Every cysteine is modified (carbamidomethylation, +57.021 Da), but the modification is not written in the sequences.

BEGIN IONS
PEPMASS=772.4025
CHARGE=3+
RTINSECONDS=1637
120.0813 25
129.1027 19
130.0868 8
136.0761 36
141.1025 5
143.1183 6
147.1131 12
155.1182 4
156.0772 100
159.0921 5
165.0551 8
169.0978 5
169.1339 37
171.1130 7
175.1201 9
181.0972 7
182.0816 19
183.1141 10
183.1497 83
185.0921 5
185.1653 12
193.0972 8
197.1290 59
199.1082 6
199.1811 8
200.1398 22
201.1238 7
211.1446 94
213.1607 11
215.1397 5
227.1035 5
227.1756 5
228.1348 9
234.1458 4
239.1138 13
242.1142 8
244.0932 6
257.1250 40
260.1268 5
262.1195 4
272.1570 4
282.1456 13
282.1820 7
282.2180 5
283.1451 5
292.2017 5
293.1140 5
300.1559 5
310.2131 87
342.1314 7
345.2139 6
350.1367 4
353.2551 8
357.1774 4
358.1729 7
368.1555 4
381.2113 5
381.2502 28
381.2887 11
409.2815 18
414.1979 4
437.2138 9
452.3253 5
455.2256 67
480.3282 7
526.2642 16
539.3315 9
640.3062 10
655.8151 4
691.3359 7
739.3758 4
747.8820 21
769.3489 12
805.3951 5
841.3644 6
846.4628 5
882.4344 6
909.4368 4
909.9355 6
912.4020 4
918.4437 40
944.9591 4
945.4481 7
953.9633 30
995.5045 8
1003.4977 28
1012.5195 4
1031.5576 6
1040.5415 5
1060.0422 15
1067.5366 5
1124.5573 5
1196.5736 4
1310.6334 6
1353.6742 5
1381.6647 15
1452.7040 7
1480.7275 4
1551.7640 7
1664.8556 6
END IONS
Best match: VPLVAPEDLRDDIIENAPTTH
Conf.: 0.99
Runners-up: none close
Modifications: none
Formula: C101H163N27O35
Calculated mass: 2314.1805 Da
Order taken from the database: V1-P2, P6-E7, R10-I13
Fragment ions: 141.10: internal-AP-28; 143.12: internal-VA-28; 156.08: y1; 169.10: internal-AP; 169.13: a2; 171.11: internal-VA; 181.10: internal-PT-18; 183.15: internal-PL-28; 185.17: internal-LV-28; 197.13: b2; 199.11: internal-PT; 199.18: internal-II-28; 211.14: internal-PL; 213.16: internal-LV; 227.10: internal-PE; 227.18: internal-II; 239.11: y2-18; 244.09: internal-EN; 257.13: y2; 282.15: internal-PTT-18; 282.22: a3; 292.20: b3-18; 300.16: internal-PTT; 310.21: b3; 342.13: internal-PED; 357.18: internal-IEN; 358.17: y3; 381.25: internal-PLVA; 381.29: a4; 409.28: b4; 437.21: y4-18; 455.23: y4; 526.26: y5; 640.31: y6; 691.34: y12(2+); 739.38: y13-17(2+); 747.88: y13(2+); 769.35: y7; 805.40: y14(2+); 882.43: y8; 909.44: y16-18(2+); 909.94: y16-17(2+); 918.44: y16(2+); 944.96: y17-18(2+); 945.45: y17-17(2+); 953.96: y17(2+); 1003.50: y18(2+); 1060.04: y19(2+); 1381.66: y12

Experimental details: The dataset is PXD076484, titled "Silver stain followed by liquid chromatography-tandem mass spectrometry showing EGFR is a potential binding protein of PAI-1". The sample is from Homo sapiens. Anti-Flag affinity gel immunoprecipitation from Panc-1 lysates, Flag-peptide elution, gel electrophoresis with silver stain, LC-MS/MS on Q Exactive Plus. Recorded for this sample: strain: Panc-1; material: pancreatic ductal adenocarcinoma cells; treatment: pull-down with bait Flag-PAI-1; extract: anti-Flag immunoprecipitate. Enzymatic digestion was performed using trypsin. The instrument in this experiment was Q Exactive Plus; ions were fragmented by HCD.